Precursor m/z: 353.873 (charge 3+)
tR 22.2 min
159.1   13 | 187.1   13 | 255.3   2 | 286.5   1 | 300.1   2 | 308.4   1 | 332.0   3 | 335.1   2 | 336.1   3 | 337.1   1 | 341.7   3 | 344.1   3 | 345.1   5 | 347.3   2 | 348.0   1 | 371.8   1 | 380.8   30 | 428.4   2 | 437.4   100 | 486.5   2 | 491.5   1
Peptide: SVIPSSDVKK
Reliability: fairly confident
PTMs: none
Calculated monoisotopic mass: 1058.5972 Da
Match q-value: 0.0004
From protein: Large ribosomal subunit protein uL14 (rplN, Q8A486)
Location: 45-54
Protein's organism: Bacteroides thetaiotaomicron
Precursor neutral mass: 1058.597 Da
Assignments:
ion	m/z
y6^2+	332.0
y7^2+	380.8
y8^2+	437.4
b2	187.1
b3	300.1
y8-H2O^2+	428.4
a2	159.1

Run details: Sample source (organism): Bacteroides thetaiotaomicron. Sample conditions: strain: 3731. Cleavage enzyme: trypsin. The instrument was LTQ Orbitrap Classic, and the fragmentation method was CID. Low-resolution MS/MS; allow 0.5 m/z on fragment masses.